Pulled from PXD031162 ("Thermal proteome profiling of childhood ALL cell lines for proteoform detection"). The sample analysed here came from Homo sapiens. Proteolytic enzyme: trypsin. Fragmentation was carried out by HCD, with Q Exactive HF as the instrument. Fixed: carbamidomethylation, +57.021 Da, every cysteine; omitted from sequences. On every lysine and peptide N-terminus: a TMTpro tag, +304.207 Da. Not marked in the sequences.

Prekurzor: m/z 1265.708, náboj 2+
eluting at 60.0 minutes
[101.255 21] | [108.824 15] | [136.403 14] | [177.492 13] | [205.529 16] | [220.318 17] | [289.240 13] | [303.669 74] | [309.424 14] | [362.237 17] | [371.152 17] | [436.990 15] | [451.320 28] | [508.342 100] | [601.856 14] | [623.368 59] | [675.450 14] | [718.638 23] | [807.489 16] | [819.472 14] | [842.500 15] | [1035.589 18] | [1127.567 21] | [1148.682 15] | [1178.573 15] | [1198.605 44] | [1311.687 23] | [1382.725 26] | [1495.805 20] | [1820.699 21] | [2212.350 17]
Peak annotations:
y1: 451.320
y2: 508.342
y3: 623.368
y5: 807.489
y8: 1148.682
b1: 362.237
b8: 1127.567
b9: 1198.605
b10: 1311.687
b11: 1382.725
b12: 1495.805
y9-NH3++: 601.856
Suggested sequence: GPGTSFEFALAIVEALN[+0.9840]GK (very strong, 99%)
PTMs: deamidation on N17
Molecular formula: C104[13C]14H186N22[15N]4O34
Share of listed intensity explained: 51%
Cleavages seen: 10 of 18
From protein: Parkinson disease protein 7 (PARK7, Q99497)
Protein positions: 157-175
Organism: Homo sapiens
Observed mass: 2529.401 Da